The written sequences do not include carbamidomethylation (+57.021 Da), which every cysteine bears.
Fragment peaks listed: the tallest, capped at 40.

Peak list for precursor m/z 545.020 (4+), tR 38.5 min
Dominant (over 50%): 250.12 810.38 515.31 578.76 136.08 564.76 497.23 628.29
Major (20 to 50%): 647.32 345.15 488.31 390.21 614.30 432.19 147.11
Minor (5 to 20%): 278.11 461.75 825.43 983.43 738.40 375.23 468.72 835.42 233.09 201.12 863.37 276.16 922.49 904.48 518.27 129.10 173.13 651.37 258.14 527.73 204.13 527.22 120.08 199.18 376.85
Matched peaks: y1 +K (147.11), y2 +E (276.16), y3 +V (375.23), y4 +L (488.31), y5 +Y (651.37), y6 +S (738.40), y7 +S (825.43), y8 +P (922.49), y8++ (461.75), b8++ (468.72), b9++ +G (497.23), b10++ +Y (578.76), b11++ +V (628.29), y1-H2O (129.10), y2-H2O (258.14), y8-H2O (904.48), imm(Y) (136.08)
Top hit: VQDRNGHEGYVPSSYLVEK, almost certain, 99%
Chemical formula: C95H145N27O32
Matched intensity: 42%
Cleavages seen: 11 of 18
Source protein: Tyrosine-protein kinase ITK/TSK (ITK, Q08881)
Residues: 211-229
Taxon: Homo sapiens
Neutral mass: 2176.051 Da

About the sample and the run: The sample was prepared from Homo sapiens. The peptides result from digestion with trypsin. Fragmentation = HCD.